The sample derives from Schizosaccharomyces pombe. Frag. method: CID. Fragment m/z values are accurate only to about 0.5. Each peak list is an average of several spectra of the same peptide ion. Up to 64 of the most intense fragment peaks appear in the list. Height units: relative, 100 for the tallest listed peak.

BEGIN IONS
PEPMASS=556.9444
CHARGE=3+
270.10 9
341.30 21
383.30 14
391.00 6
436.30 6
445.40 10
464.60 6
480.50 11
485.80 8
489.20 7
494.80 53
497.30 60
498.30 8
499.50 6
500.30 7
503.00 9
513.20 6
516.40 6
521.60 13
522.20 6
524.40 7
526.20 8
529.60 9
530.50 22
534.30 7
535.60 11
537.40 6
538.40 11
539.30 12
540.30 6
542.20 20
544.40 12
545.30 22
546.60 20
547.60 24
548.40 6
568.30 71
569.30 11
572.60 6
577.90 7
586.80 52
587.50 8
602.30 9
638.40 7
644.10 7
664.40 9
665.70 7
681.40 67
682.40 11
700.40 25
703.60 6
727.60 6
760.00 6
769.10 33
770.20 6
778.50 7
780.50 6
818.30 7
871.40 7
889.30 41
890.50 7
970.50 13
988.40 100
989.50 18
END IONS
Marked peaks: 270.10 is y2, 341.30 is y6++, 383.30 is y3, 445.40 is b9++, 489.20 is b5, 494.80 is b10++, 497.30 is y4, 498.30 is y4 isotope, 534.30 is y10++, 568.30 is y5, 569.30 is y5 isotope, 586.80 is b12++, 602.30 is b6, 664.40 is y6-NH3, 681.40 is y6, 682.40 is y6 isotope, 700.40 is b14++, 769.10 is b15++, 780.50 is y7, 818.30 is b8, 871.40 is b9-H2O, 889.30 is b9, 970.50 is b10-H2O, 988.40 is b10, 989.50 is b10 isotope
Rank 1: SGTNEITDAVLANIHN
Confidence in the match: 0.99
Modified residues: none; Monoisotopic mass: 1667.8115 Da; Species: Schizosaccharomyces pombe; Order not fixed by the main ion series: S1-E5, T7-D8